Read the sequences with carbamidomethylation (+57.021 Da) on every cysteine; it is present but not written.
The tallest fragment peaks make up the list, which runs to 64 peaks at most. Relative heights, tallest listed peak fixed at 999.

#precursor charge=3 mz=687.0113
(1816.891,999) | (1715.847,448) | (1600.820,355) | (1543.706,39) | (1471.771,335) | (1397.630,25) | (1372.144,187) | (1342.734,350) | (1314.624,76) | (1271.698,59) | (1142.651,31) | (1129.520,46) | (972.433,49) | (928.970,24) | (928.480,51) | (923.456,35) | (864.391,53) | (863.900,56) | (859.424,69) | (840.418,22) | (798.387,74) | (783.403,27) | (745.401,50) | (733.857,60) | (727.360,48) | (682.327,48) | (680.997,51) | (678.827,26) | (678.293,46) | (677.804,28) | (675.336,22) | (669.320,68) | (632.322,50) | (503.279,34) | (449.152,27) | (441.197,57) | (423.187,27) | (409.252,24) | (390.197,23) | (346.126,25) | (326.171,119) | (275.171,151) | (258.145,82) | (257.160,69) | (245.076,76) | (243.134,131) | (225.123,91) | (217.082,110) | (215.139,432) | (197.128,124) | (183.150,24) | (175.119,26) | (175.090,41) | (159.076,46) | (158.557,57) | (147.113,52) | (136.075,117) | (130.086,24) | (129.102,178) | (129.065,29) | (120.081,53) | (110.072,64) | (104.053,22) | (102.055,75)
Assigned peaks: 147.113: y1, 275.171: y2, 390.197: y3, 503.279: y4, 632.322: y5, 745.401: y6, 1142.651: y9, 1271.698: y10, 1342.734: y11, 1471.771: y12, 1600.820: y13, 1715.847: y14, 1816.891: y15, 243.134: b2, 1314.624: b11, 129.102: y1-H2O, 130.086: y1-NH3, 257.160: y2-H2O, 258.145: y2-NH3, 225.123: b2-H2O, 326.171: b3-H2O, 441.197: b4-H2O, 102.055: a1, 215.139: a2, 680.997: precursor-H2O³⁺, 217.082: internal TD, 245.076: internal DE, 346.126: internal TDE
Peptide call: ELTDEEAERLQLEIDQK - 0.99
Mods: none
Monoisotopic mass: 2058.0117 Da
Error: +0.2 ppm
Cleavages seen: 13 of 16
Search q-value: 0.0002
From protein: Nuclear migration protein nudC (NUDC, Q9Y266)
Protein positions: 106-122
Taxon: Homo sapiens
Observed mass: 2058.012 Da
Order not shown by the fragments: E1-L2, R9-Q11

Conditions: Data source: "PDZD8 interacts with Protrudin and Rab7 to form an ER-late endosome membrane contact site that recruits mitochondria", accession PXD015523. The sample derives from Homo sapiens. Sample conditions: strain: HCT116; material: cells; treatment: DSP crosslinking; extract: immunoprecipitation, on-bead tryptic digest. The digesting enzyme was trypsin. The experiment used Q Exactive Plus as its mass spectrometer. Peaks come from MaxQuant's processed lists, in which most multiply charged fragments are given as 1+.